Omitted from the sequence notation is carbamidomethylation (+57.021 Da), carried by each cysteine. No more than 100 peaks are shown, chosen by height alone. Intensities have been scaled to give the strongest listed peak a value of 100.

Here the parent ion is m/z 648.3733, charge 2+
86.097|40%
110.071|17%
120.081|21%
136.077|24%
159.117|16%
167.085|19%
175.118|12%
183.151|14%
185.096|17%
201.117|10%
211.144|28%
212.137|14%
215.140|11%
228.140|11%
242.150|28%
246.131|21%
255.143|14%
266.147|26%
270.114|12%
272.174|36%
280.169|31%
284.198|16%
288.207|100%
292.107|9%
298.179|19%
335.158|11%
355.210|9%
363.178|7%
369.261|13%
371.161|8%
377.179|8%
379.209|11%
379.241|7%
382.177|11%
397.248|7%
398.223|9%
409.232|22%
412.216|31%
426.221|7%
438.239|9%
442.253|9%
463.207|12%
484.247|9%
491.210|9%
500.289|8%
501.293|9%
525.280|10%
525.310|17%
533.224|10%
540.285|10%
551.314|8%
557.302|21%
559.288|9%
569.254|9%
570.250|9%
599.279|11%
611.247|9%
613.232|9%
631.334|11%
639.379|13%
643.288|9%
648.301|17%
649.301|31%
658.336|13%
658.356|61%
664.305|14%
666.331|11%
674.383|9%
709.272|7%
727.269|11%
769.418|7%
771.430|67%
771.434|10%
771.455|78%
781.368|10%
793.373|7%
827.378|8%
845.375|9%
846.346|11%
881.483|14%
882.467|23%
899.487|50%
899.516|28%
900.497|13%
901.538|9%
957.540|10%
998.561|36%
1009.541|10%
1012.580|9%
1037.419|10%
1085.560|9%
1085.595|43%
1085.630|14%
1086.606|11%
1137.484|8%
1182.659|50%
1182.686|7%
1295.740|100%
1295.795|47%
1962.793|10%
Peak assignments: 175.118 (y1), 288.207 (y2), 500.289 (y4), 557.302 (y5), 658.356 (y6), 771.434 (y7), 899.487 (y8), 998.561 (y9), 1085.595 (y10), 1182.659 (y11), 211.144 (b2), 298.179 (b3), 397.248 (b4), 525.310 (b5), 540.285 (y5-NH3), 881.483 (y8-H2O), 882.467 (y8-NH3), 280.169 (b3-H2O), 379.241 (b4-H2O), 183.151 (a2), 639.379 (precursor-H2O²⁺), 1295.740 (precursor), 371.161 (internal-TGPD), 86.097 (imm L/I), 900.497 (y8+i), 1086.606 (y10+i)
Call: LPSVQLTGPDLR
Estimated probability: 99%
Alternative assignments: nothing close
Modifications: none
Molecular formula: C57H98N16O18
Monoisotopic mass: 1294.7245 Da
Precursor error: +5.8 ppm
Explained intensity: 40%
Cleavages seen: 10 of 11
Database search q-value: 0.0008
Residues whose order the peaks leave open: P9-D10

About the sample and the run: The sample comes from Schistosoma haematobium. The sample: run type: fraction series; strain: Egyptian strain; extract: OFFGEL fraction, trypsin digest; fraction: 11. Protein cleavage by trypsin. Source instrument: TripleTOF 5600.